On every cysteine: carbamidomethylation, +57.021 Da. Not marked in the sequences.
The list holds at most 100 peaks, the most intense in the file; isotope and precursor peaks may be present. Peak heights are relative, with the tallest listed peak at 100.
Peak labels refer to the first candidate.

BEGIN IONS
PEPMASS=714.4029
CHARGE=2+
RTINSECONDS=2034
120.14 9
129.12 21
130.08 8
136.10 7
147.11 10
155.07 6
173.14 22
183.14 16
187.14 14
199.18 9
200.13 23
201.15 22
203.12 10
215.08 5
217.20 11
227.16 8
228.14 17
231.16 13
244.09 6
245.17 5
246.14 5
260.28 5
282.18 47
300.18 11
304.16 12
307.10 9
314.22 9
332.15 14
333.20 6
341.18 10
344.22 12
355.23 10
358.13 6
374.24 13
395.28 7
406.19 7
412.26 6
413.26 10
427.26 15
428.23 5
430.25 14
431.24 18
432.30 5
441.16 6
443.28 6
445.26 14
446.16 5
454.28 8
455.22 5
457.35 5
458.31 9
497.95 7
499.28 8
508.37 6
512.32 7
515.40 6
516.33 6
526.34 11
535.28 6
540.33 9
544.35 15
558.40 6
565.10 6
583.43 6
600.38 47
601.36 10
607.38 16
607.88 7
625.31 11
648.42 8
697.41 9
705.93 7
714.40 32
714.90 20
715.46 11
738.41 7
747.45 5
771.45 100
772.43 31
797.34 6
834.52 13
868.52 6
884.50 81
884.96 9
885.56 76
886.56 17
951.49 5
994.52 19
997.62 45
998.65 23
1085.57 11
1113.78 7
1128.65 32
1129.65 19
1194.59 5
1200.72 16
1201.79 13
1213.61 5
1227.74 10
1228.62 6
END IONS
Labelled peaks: 147.11 -> y1+, 260.28 -> y2+, 374.24 -> y3+, 600.38 -> y5+, 771.45 -> y7+, 884.50 -> y8+, 997.62 -> y9+, 499.28 -> y9++, 1128.65 -> y10+, 1227.74 -> y11+, 201.15 -> b2+, 300.18 -> b3+, 431.24 -> b4+, 544.35 -> b5+, 129.12 -> y1-H2O+, 583.43 -> y5-NH3+, 697.41 -> y6-NH3+, 183.14 -> b2-H2O+, 282.18 -> b3-H2O+, 413.26 -> b4-H2O+, 526.34 -> b5-H2O+, 173.14 -> a2+, 516.33 -> a5+, 432.30 -> b4+ M+1, 601.36 -> y5+ M+1, 772.43 -> y7+ M+1, 998.65 -> y9+ M+1, 1129.65 -> y10+ M+1, 1228.62 -> y11+ M+1
Putative peptide: VTVMLLGNPENIK, probability 99%
PTMs: none
Theoretical neutral mass: 1426.7854 Da
Share of listed intensity explained: 47%
Bonds covered: 9 of 12
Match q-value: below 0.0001
Protein's organism: Nitrosopumilus maritimus
Precursor neutral mass: 1426.791 Da
Order not shown by the fragments: V1-T2, G7-N8, P9-E10

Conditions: Sample source (organism): Nitrosopumilus maritimus SCM1. Conditions of this sample: strain: SCM1; material: whole cells; medium: trace metal clean medium with 1 mM ammonia. Digestion enzyme: trypsin. Data were collected on Orbitrap Fusion. Fragment tolerance: 0.5 m/z.